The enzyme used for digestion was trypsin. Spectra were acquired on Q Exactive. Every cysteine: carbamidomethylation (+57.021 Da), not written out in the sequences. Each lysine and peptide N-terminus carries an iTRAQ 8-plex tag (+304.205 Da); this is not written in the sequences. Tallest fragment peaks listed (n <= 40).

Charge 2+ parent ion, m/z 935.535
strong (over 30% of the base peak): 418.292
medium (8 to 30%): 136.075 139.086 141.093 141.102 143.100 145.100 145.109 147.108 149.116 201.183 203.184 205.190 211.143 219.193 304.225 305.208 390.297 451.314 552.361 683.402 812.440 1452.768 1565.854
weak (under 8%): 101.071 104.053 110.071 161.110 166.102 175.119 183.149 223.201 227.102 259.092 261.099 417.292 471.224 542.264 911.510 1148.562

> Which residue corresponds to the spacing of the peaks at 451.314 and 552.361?
Taking the difference yields 101.047, in agreement with threonine (T), residue mass 101.048.

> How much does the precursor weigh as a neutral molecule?
A neutral mass of 1869.055 Da follows from (m/z − 1.00728) × 2.

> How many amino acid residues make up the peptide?
Peptide length = 11 residues.

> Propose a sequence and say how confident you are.
LPLMEAVEMTK (99%)

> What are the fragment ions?
104.053 is immonium M | 305.208 is intact tag | 390.297 is a1 | 418.292 is b1 | 451.314 is y1 | 471.224 is internal PLME | 542.264 is internal PLMEA | 552.361 is y2 | 683.402 is y3 | 812.440 is y4 | 911.510 is y5 | 1452.768 is y10

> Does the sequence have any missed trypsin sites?
No missed sites.